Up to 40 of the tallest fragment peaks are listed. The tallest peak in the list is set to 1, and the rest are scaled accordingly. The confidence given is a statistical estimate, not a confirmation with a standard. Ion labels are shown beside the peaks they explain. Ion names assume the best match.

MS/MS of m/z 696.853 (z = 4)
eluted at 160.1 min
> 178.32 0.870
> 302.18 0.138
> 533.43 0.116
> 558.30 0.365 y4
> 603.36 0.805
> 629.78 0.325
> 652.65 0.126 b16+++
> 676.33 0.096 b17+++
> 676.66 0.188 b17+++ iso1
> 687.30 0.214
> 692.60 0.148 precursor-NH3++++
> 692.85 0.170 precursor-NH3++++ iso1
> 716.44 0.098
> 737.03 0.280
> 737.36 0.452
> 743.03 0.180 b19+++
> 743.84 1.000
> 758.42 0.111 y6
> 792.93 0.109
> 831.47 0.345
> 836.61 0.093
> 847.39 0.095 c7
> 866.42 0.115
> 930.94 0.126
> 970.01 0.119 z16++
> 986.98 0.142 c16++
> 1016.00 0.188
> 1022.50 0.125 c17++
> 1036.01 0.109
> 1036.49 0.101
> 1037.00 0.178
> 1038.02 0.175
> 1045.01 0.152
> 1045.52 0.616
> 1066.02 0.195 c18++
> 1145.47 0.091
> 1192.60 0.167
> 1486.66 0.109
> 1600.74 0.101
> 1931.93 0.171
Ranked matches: {"FHTDISELEERLNEELASLPQWK": "tentative"}
Precursor neutral mass: 2783.383 Da
Likely interfering peptide: SPNPQDDLDYLDIPAFLR [z=3] - 603.36 [y5]; 716.44 [y6]; 831.47 [y7]; 1145.47 [b10]; 1486.66 [b13]

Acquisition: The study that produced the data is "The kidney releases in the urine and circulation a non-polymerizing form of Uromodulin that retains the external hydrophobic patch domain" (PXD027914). Sample conditions: organism: Homo sapiens; method: Orbitrap Fusion Lumos, trypsin digest, EThcD. The peptides come from proteins digested with trypsin. MS2 fragmentation method: EThcD.